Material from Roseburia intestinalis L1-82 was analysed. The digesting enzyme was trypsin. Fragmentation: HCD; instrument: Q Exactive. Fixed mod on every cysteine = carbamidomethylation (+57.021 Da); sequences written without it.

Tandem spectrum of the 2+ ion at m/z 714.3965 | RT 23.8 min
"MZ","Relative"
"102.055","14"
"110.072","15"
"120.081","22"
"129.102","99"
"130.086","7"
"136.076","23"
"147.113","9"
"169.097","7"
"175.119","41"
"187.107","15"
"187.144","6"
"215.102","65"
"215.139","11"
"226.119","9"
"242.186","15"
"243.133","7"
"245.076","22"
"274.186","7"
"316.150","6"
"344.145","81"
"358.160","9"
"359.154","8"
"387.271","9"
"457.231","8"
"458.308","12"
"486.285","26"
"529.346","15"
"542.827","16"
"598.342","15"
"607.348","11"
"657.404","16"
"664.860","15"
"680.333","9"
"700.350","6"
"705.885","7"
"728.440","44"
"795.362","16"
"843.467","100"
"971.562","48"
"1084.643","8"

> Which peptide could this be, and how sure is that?
VDELKDAQAALVR 0.99

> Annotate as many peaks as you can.
y8 843.467, b3 344.145, b2 215.102, y9 971.562, y7 728.440, y1 175.119, y9²⁺ 486.285, internal DE 245.076, y10²⁺ 542.827, y6 657.404, y12²⁺ 664.860, a2 187.107, y5 529.346, internal LK 242.186, y11-H2O²⁺ 598.342, imm. E 102.055, y4 458.308, y11²⁺ 607.348, internal EL-CO 215.139, y3 387.271, internal DEL 358.160, b4 457.231, y10 1084.643, precursor-NH3²⁺ 705.885, y2 274.186, internal EL 243.133, b6 700.350, a3 316.150

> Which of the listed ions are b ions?
b2, b3, b4 and b6.